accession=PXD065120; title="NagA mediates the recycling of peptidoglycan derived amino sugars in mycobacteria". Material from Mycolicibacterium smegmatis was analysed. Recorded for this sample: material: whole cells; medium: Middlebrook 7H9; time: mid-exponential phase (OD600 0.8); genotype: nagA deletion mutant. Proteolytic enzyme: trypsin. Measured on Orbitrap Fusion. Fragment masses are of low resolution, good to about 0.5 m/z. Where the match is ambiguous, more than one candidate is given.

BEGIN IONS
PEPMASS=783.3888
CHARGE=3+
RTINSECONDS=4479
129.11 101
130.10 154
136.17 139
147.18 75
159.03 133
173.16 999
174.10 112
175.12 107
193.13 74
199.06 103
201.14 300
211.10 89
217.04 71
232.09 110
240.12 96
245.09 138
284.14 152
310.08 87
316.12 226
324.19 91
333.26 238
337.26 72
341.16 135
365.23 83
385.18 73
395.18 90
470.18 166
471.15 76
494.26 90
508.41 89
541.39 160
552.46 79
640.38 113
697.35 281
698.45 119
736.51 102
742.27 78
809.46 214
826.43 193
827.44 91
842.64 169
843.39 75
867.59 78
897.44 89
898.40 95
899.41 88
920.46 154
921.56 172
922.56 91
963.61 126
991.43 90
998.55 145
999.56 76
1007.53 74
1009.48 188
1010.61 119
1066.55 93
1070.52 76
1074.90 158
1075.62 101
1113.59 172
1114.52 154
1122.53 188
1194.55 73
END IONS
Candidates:
1) SIDEAVGHAELLDTAEGVAHWK (99%)
Mods: none; Molecular formula: C103H158N28O35; Calculated monoisotopic mass: 2347.1444 Da; Matched intensity: 53%; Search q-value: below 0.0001; Species: Mycolicibacterium smegmatis; Neutral mass: 2347.145 Da; Order not shown by the fragments: S1-I2, E4-V6, G7-E10
Peak identities: {"y1-18": 129.11, "y1-17": 130.10, "y1": 147.18, "imm(W)": 159.03, "a2": 173.16, "b2": 201.14, "b3": 316.12, "y2": 333.26, "y3": 470.18, "y4": 541.39, "y5": 640.38, "y6": 697.35, "y6 iso1": 698.45, "b8 or y7-17": 809.46, "y7": 826.43, "y7 iso1": 827.44, "y16(2+)": 867.59, "y8": 897.44, "b10-18": 991.43, "y9": 998.55, "b10": 1009.48, "b10 iso1": 1010.61, "y10": 1113.59, "b11": 1122.53}